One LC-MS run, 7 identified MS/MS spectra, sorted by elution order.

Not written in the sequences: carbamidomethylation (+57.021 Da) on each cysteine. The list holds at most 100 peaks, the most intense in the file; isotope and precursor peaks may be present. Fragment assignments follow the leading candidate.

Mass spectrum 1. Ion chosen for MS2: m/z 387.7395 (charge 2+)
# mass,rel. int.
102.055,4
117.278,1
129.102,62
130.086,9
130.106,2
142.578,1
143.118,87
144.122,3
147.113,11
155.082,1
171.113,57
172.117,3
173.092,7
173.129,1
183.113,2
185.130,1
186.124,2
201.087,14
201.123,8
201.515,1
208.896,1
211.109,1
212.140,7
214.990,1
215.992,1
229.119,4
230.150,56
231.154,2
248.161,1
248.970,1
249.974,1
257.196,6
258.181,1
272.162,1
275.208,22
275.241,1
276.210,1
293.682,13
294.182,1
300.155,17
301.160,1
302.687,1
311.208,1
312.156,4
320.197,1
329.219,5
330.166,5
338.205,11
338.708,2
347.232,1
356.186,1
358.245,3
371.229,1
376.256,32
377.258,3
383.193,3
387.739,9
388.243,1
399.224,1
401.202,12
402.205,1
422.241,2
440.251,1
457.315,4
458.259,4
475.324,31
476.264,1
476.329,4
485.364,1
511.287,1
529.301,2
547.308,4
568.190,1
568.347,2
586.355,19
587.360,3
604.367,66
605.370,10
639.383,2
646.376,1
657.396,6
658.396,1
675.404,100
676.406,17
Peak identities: y1 +K at 147.11 | y2 +K at 275.21 | y3 +T at 376.26 | y4 +V at 475.32 | y5 +E at 604.37 | y5++ at 302.69 | y6 +A at 675.40 | y6++ at 338.21 | b2 +VA at 171.11 | b3 +E at 300.16 | b4 +V at 399.22 | y1-H2O at 129.10 | y1-NH3 at 130.09 | y2-H2O at 257.20 | y2-NH3 at 258.18 | y3-H2O at 358.25 | y4-H2O at 457.32 | y5-H2O at 586.36 | y5-H2O++ at 293.68 | y6-H2O at 657.40 | a2 at 143.12 | a3 at 272.16 | a4 at 371.23 | parent++ at 387.74 | int AE-CO at 173.09 | int VT-CO at 173.13 | int VT-H2O at 183.11 | int AE at 201.09 | int VT at 201.12 | int EV-H2O at 211.11 | int TK-H2O at 212.14 | int EV at 229.12 | int TK at 230.15 | int VTK-H2O at 311.21 | int EVT-H2O at 312.16 | int VTK at 329.22 | int EVT at 330.17 | int AEVT at 401.20 | int EVTK at 458.26 | imm. E at 102.06 | y1-H2O 13C at 130.11 | a2 13C at 144.12 | b2 13C at 172.12 | int TK 13C at 231.15 | y2 13C at 276.21 | y5-H2O++ 13C at 294.18 | b3 13C at 301.16 | y6++ 13C at 338.71 | y3 13C at 377.26 | parent++ 13C at 388.24 | int AEVT 13C at 402.21 | y4 13C at 476.33 | y5-H2O 13C at 587.36 | y5 13C at 605.37 | y6-H2O 13C at 658.40 | y6 13C at 676.41
Potential peptides:
  VAEVTKK: 99%
PTMs: none
Error: -0.3 ppm
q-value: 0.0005

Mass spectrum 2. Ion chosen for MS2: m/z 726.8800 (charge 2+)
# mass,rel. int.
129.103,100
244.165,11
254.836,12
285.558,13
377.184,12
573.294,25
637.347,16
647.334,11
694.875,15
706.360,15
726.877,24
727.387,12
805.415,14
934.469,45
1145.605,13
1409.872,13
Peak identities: y2 +KP at 244.17 | b6 at 706.36 | b7 +V at 805.42 | b8 +E at 934.47 | parent++ at 726.88
Potential peptides:
  RSDLYAVEM(+15.99)KKP: 90%
PTMs: oxidation on M9
Error: +0.8 ppm
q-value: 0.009

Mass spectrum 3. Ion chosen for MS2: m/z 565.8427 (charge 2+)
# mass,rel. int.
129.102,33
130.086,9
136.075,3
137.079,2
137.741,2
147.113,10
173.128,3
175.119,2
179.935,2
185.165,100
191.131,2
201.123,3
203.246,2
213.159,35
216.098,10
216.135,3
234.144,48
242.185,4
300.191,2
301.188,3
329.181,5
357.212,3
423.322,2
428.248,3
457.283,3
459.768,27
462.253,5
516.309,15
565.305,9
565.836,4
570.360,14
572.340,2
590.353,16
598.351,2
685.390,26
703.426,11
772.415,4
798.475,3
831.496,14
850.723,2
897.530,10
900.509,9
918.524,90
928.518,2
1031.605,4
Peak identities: y1 +K at 147.11 | y2 +S at 234.14 | y4 +LD at 462.25 | y5 +K at 590.35 | y6 +L at 703.43 | y8 +GA at 831.50 | y9 +S at 918.52 | y9++ at 459.77 | y10 +L at 1031.61 | y10++ at 516.31 | b2 +VL at 213.16 | b3 +S at 300.19 | b4 +G at 357.21 | b5 +A at 428.25 | b9 at 897.53 | y1-H2O at 129.10 | y1-NH3 at 130.09 | y2-H2O at 216.14 | y5-H2O at 572.34 | y9-H2O at 900.51 | a2 at 185.17 | int LS-CO at 173.13 | int LS at 201.12 | int SGA at 216.10 | int LK at 242.19 | int LSGA at 329.18
Potential peptides:
  VLSGALKLDSK: 99%
PTMs: none
Error: +0.2 ppm
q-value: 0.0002

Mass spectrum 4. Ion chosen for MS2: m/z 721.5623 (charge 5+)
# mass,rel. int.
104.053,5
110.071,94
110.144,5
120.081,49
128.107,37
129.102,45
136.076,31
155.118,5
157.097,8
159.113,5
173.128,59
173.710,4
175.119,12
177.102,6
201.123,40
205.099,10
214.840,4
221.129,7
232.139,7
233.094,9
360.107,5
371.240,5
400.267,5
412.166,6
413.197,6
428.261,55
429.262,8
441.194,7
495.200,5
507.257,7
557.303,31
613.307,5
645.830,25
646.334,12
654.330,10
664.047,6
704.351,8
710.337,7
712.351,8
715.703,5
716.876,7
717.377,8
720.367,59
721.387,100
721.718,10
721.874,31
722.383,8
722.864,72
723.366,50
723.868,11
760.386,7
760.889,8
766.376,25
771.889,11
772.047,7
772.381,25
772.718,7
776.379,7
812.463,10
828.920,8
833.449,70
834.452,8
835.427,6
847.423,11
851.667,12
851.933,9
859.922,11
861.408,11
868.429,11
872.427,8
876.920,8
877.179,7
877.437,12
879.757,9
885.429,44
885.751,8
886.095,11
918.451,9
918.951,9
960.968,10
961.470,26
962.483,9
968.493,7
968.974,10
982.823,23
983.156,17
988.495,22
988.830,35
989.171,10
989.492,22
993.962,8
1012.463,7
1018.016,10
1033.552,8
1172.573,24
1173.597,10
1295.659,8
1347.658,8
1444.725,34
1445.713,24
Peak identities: y1 +R at 175.12 | y3 +PV at 371.24 | y4 +G at 428.26 | y5 +E at 557.30 | y7 +LY at 833.45 | y9 +TV at 1033.55 | y11++ +PC at 645.83 | y12 +G at 1347.66 | y13 +P at 1444.73 | y14++ +S at 766.38 | y28+++ at 988.50 | b2 +VT at 201.12 | b19++ at 968.49 | b23+++ at 772.05 | y19-NH3++ at 989.49 | a2 at 173.13 | int GF-CO at 177.10 | int GF at 205.10 | int TM at 233.09 | int PGPC at 412.17 | int MATH at 441.19 | imm. M at 104.05 | imm. H at 110.07 | imm. F at 120.08 | imm. Y at 136.08 | y4 13C at 429.26 | y11++ 13C at 646.33 | y7 13C at 834.45 | y28+++ 13C at 988.83 | y28+++ 13C2 at 989.17
Potential peptides:
  VTMATHPDGFRLEGPLAAAHSPGPCTVLYEGPVR: 90%
PTMs: only the fixed ones
Error: -0.3 ppm
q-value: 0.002

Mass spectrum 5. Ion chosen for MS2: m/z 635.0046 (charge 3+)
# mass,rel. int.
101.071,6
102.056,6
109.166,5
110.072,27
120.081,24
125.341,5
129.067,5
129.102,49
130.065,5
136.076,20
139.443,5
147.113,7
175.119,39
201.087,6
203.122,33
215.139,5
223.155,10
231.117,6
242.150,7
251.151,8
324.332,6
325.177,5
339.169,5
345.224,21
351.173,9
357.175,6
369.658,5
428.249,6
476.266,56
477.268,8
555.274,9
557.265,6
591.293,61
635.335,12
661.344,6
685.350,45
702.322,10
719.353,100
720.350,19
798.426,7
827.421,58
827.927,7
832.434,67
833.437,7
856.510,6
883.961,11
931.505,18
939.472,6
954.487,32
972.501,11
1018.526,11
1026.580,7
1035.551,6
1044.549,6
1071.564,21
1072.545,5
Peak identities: y1 +R at 175.12 | y3 +AV at 345.22 | y4 +M at 476.27 | y5 +D at 591.29 | y6 +Q at 719.35 | y7 +I at 832.43 | y8 +V at 931.51 | y9 +S at 1018.53 | b4 at 428.25 | b6 +EQ at 685.35 | b7 +L at 798.43 | b9 +SS at 972.50 | b10 +V at 1071.56 | y6-NH3 at 702.32 | y6-H2O++ at 351.17 | b9-H2O at 954.49 | int QL at 242.15 | int IQD at 357.18 | imm. Q at 101.07 | imm. E at 102.06 | y4 13C at 477.27 | y6 13C at 720.35 | y7 13C at 833.44
Potential peptides:
  KLADEQLSSVIQDMAVR: 99%
PTMs: none
Error: +2.1 ppm
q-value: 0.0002

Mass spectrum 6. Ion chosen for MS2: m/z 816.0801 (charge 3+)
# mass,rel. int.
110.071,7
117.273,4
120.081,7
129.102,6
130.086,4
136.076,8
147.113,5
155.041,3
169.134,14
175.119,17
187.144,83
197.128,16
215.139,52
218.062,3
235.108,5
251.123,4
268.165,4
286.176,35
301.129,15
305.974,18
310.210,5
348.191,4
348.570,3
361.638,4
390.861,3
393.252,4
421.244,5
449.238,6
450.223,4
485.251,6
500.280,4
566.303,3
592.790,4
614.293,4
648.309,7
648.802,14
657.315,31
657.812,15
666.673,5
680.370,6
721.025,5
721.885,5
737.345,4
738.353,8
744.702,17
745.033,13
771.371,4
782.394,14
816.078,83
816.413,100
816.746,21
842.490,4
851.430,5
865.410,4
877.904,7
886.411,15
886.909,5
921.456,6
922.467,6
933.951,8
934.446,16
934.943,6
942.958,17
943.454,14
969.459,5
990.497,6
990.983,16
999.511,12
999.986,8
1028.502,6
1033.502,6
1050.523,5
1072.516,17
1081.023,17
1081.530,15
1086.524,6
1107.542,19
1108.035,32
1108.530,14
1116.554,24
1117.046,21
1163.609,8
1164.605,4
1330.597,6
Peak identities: y1 +R at 175.12 | y3 +FY at 485.25 | y4 +E at 614.29 | y6++ +RE at 450.22 | y8++ +RE at 592.79 | y9++ +E at 657.32 | y11++ +LD at 771.37 | y13++ +TE at 886.41 | y14++ +I at 942.96 | y16++ +YI at 1081.02 | y16+++ at 721.03 | y17++ +A at 1116.55 | y17+++ at 744.70 | y18+++ +L at 782.39 | b2 +TL at 215.14 | b3 +A at 286.18 | b4 +Y at 449.24 | y9-H2O++ at 648.31 | y9-NH3++ at 648.80 | y13-NH3++ at 877.90 | y14-H2O++ at 933.95 | y14-NH3++ at 934.45 | y15-H2O++ at 990.50 | y15-NH3++ at 990.98 | y16-NH3++ at 1072.52 | y17-H2O++ at 1107.54 | y17-NH3++ at 1108.04 | b2-H2O at 197.13 | b3-H2O at 268.17 | a2 at 187.14 | a4 at 421.24 | parent+++ at 816.08 | int AY at 235.11 | int LAY at 348.19 | imm. F at 120.08 | imm. Y at 136.08 | y9++ 13C at 657.81 | y17+++ 13C at 745.03 | parent+++ 13C at 816.41 | parent+++ 13C2 at 816.75 | y13++ 13C at 886.91 | y14-NH3++ 13C at 934.94 | y14++ 13C at 943.45 | y16++ 13C at 1081.53 | y17-NH3++ 13C at 1108.53 | y17++ 13C at 1117.05
Potential peptides:
  TLAYIITELDEREREEFYR: 99%
PTMs: none
Error: +0.4 ppm
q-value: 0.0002

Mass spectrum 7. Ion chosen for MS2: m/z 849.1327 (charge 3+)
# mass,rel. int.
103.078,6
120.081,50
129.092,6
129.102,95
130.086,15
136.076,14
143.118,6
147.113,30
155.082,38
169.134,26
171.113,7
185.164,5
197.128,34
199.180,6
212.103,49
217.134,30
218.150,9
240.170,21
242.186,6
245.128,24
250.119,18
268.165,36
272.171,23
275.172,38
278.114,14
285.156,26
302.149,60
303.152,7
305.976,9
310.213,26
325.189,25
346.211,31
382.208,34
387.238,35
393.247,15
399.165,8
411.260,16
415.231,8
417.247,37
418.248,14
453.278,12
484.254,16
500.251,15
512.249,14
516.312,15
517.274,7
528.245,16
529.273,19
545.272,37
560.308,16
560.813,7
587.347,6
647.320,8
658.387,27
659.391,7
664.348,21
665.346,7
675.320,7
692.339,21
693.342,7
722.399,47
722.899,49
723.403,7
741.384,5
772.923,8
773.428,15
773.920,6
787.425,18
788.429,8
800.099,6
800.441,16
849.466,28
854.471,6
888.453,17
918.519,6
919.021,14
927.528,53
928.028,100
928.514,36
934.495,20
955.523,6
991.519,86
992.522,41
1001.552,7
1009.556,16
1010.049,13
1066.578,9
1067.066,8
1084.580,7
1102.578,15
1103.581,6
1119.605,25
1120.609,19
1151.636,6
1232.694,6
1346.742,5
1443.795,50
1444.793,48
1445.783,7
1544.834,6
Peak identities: y1 +K at 147.11 | y2 +A at 218.15 | y3 +G at 275.17 | y4 +A at 346.21 | y5 +A at 417.25 | y6 +V at 516.31 | y7 +A at 587.35 | y8 +A at 658.39 | y9 +E at 787.43 | y10 +F at 934.50 | y11 +G at 991.52 | y12 +K at 1119.61 | y12++ at 560.31 | y13 +L at 1232.69 | y14 +N at 1346.74 | y15 +P at 1443.80 | y15++ at 722.40 | y16 +T at 1544.83 | y16++ at 772.92 | y19++ +PVL at 927.53 | b2 +FP at 245.13 | b3 +G at 302.15 | b4 +I at 415.23 | b5 +N at 529.27 | b6 +Y at 692.34 | b8 +PV at 888.45 | b9 +L at 1001.55 | b10 +T at 1102.58 | y1-H2O at 129.10 | y1-NH3 at 130.09 | y19-H2O++ at 918.52 | y19-NH3++ at 919.02 | b5-NH3 at 512.25 | b6-NH3 at 675.32 | b10-H2O at 1084.58 | a2 at 217.13 | a4 at 387.24 | a6 at 664.35 | int GI-CO at 143.12 | int PG at 155.08 | int PV-CO at 169.13 | int GI at 171.11 | int PV at 197.13 | int PN at 212.10 | int LK at 242.19 | int NY-CO at 250.12 | int PGI at 268.17 | int NY at 278.11 | int GIN at 285.16 | int PVL at 310.21 | int PNL at 325.19 | int PGIN at 382.21 | int PVLT at 411.26 | int PNLK at 453.28 | int PGINY at 545.27 | imm. F at 120.08 | imm. Y at 136.08 | b3 13C at 303.15 | y5 13C at 418.25 | y12++ 13C at 560.81 | y8 13C at 659.39 | a6 13C at 665.35 | b6 13C at 693.34 | y15++ 13C at 722.90 | y15++ 13C2 at 723.40 | y9 13C at 788.43 | y19++ 13C at 928.03 | y11 13C at 992.52 | b10 13C at 1103.58 | y12 13C at 1120.61 | y15 13C at 1444.79
Potential peptides:
  FPGINYPVLTPNLKGFEAAVAAGAK: 99%
PTMs: none
Error: +0.9 ppm
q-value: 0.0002

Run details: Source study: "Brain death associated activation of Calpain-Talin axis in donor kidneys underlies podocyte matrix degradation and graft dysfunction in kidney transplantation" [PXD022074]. Sampled organism(s): Homo sapiens. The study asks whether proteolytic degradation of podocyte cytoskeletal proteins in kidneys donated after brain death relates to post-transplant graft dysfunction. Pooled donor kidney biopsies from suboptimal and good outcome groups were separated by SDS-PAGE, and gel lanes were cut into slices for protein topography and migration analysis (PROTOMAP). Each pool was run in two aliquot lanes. Recorded for this sample: run type: fraction series; material: kidney cortex biopsy, pooled; fraction: gel slice 17. Proteins were cut into peptides with trypsin. Spectrometer: Q Exactive HF.